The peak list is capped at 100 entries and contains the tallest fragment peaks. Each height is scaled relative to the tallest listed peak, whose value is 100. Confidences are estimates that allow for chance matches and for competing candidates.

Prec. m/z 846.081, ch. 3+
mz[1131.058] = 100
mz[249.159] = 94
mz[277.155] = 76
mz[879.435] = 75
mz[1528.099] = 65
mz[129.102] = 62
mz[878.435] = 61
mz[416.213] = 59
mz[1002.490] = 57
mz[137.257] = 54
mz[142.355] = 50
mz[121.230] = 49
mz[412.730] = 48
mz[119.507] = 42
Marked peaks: 416.213: y(4)+ | 878.435: y(8)+ | 277.155: b(2)+ +IY | 129.102: y(1)-H2O+ | 249.159: a(2)+
Proposed peptide: IYAWWQEKDYFKPEVHPDGK
Confidence: tentative, 60%
Precursor neutral mass: 2535.221 Da

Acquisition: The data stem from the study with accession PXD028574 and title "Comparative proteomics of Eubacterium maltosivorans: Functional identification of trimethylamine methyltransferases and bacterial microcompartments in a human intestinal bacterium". organism=Eubacterium maltosivorans. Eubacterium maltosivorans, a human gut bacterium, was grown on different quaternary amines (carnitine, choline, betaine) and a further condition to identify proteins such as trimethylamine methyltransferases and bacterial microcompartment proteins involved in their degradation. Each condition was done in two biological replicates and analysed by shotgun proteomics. Recorded for this sample: material: cells; medium: basal medium with 2.5 g/L peptone and 2.5 g/L yeast extract; treatment: carnitine; dose: 20 mM; time: late exponential phase. Protease for the digest: trypsin. The spectra come from Orbitrap Exploris 480, and fragmentation was by HCD.